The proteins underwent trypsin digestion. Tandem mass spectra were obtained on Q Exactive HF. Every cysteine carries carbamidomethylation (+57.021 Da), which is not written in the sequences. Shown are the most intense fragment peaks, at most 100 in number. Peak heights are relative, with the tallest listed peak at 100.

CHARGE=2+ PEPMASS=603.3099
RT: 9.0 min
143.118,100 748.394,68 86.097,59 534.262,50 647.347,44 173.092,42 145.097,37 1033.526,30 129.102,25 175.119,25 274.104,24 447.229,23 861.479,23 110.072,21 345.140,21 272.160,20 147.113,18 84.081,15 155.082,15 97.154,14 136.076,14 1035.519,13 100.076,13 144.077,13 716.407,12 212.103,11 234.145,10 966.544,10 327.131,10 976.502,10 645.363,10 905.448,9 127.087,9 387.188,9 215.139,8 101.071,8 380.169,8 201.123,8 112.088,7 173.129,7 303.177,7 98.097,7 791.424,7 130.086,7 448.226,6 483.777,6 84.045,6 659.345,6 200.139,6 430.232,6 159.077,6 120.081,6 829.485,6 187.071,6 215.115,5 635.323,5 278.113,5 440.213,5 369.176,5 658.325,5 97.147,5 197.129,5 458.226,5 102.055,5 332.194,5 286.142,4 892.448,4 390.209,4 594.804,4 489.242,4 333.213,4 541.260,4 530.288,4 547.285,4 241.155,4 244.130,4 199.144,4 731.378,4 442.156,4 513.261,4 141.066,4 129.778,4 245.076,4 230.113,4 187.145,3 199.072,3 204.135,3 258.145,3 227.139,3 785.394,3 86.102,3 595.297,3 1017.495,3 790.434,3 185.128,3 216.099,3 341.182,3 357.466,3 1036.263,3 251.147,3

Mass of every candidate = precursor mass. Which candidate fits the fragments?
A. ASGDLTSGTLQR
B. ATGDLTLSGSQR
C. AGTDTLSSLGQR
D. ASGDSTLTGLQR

ATGDLTLSGSQR (B). Matching b and y ions: 4 for A, 14 for B, 7 for C and 4 for D.

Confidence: high
Identified fragments:
Q-NH3 immonium: 84.045
L/I immonium: 86.097
Q immonium: 101.071
R-NH3 immonium: 112.088
internal TG-H2O: 141.066
a2: 145.097
b2-H2O: 155.082
internal TG: 159.077
b2: 173.092
internal LS-CO: 173.129
y1: 175.119
internal LT-CO: 187.145
internal LT-H2O: 197.129
internal LS: 201.123
b3-H2O: 212.103
internal LT: 215.139
internal SQ: 216.099
b3: 230.113
internal LSG: 258.145
internal TGD: 274.104
internal GDL: 286.142
y2: 303.177
b4-H2O: 327.131
b4: 345.140
internal TGDL: 387.188
y3: 390.209
a5: 430.232
b5-H2O: 440.213
y4: 447.229
b5: 458.226
y5: 534.262
b6-H2O: 541.260
y6: 647.347
y7: 748.394
y8: 861.479
y9: 976.502
y10: 1033.526